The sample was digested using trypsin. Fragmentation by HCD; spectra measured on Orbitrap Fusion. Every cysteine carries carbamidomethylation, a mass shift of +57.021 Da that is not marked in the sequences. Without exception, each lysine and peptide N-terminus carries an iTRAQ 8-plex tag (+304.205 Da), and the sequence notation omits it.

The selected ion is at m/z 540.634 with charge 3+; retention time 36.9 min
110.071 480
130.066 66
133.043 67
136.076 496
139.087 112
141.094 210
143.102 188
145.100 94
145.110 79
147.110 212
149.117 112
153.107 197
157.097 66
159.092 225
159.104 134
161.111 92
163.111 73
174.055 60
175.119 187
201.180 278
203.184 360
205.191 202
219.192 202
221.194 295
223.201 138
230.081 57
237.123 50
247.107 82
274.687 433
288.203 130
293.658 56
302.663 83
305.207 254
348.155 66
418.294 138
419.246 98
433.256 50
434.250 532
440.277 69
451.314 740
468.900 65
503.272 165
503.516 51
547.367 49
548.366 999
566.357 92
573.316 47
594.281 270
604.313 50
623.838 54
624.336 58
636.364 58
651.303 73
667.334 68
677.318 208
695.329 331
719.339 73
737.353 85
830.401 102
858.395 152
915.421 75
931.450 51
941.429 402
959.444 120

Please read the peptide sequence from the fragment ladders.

Precursor neutral mass is 1618.880 Da (m/z 540.634, charge state 3+).

b series read N-terminus first; origin at a proton (1.007):
b1 434.250: +433.243 = E with the terminal +304.21
b2 594.281: +160.031 = C(+57.02)
b3 695.329: +101.048 = T
b4 858.395: +163.066 = Y
b5 959.444: +101.049 = T
What is left from the last b ion to MH+ less water: 642.43 = unidentified residues

That gives ECTYT[gap 642.43]; these steps do not settle the rest.

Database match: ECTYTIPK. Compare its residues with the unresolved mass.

The gap of 642.43 is IPK[iTRAQ8plex], calculated 642.437.
Peptide mass: 1618.885 Da (calculated).

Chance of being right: 99%
Fragment annotation: immonium C(cam) 133.043, immonium Y 136.076, y2 2+ 274.687, b1 434.250, y1 451.314, y2 548.366, b2 594.281, a3 667.334, b3-H2O 677.318, b3 695.329, a4 830.401, b4 858.395, b5-H2O 941.429, b5 959.444